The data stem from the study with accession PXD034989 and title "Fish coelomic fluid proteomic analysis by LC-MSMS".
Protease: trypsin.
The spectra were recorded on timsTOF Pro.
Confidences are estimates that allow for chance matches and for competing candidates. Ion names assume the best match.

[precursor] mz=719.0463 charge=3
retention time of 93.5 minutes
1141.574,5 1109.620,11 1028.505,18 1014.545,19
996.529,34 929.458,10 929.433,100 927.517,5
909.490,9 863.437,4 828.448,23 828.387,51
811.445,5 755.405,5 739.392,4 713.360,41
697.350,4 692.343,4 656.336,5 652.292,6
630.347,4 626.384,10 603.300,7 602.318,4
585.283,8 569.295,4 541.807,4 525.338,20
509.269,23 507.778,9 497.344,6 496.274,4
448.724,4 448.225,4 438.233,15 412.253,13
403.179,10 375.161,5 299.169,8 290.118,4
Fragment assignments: 438.233 = y4+; 509.269 = y5+; 656.336 = y6+; 713.360 = y7+; 828.387 = y8+; 929.433 = y9+; 1028.505 = y10+; 1141.574 = y11+; 299.169 = b3+; 412.253 = b4+; 525.338 = b5+; 626.384 = b6+; 828.448 = b8+; 927.517 = b9+; 1014.545 = b10+; 863.437 = y17-H2O++; 996.529 = b10-H2O+; 1109.620 = b11-H2O+; 497.344 = a5+; 403.179 = TSDV internal
ID: LGQLLTSDVSLVTDGFAGFSK
Confidence: high, 99%
Monoisotopic mass: 2154.1208 Da | Mass error: -1.8 ppm | Explained intensity: 79% | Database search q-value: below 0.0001 | Neutral mass: 2154.117 Da | Stretches of unproven order: L1-Q3, S7-D8, G18-K21